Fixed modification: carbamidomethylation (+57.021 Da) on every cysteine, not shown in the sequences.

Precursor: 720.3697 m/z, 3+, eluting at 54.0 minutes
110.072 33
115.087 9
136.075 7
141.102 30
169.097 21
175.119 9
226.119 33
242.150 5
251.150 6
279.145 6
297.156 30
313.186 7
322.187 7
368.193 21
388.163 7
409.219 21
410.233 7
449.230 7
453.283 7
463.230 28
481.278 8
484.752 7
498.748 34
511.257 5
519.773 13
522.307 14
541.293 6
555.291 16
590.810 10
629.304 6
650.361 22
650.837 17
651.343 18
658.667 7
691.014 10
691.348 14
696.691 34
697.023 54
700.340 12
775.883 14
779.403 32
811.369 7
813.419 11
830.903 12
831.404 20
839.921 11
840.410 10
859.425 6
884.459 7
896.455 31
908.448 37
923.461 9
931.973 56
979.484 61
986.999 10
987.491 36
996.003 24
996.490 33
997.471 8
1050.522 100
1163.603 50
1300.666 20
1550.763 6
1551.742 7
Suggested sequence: APQALQSYHLAAEEQLSFR
Assignment confidence: confident, 99%
Lower-ranked matches: none in contention
Molecular formula: C96H147N27O30
Precursor mass error: +3.0 ppm
Explained intensity: 84%
Bonds covered: 17 of 18
Protein match: T-cell surface glycoprotein CD1e, membrane-associated (CD1E, P15812)
Position in protein: 20-38
Organism: Homo sapiens
Observed mass: 2158.087 Da
Annotated peaks:
110.072 → imm. H
136.075 → imm. Y
141.102 → a2
169.097 → b2
175.119 → y1
226.119 → int(PQ)
242.150 → int(LQ)
251.150 → int(HL)
279.145 → b3-H2O
297.156 → b3
313.186 → int(QAL)
322.187 → y2
368.193 → b4
388.163 → int(SYH)
409.219 → y3
453.283 → a5
481.278 → b5
498.748 → b9 2+
522.307 → y4
555.291 → b10 2+
590.810 → b11 2+
650.361 → y5
650.837 → y11 2+
651.343 → y11 2+ M+1
696.691 → y18 3+
697.023 → y18 3+ M+1
775.883 → y13 2+
779.403 → y6
830.903 → y14-H2O 2+
831.404 → y14-NH3 2+
859.425 → b8
896.455 → y15 2+
908.448 → y7
923.461 → y16-NH3 2+
931.973 → y16 2+
979.484 → y8
986.999 → y17-H2O 2+
987.491 → y17-NH3 2+
996.003 → y17 2+
996.490 → b9
1050.522 → y9
1163.603 → y10
1300.666 → y11
1550.763 → y13

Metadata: organism=Homo sapiens. Fragmentation was done with HCD.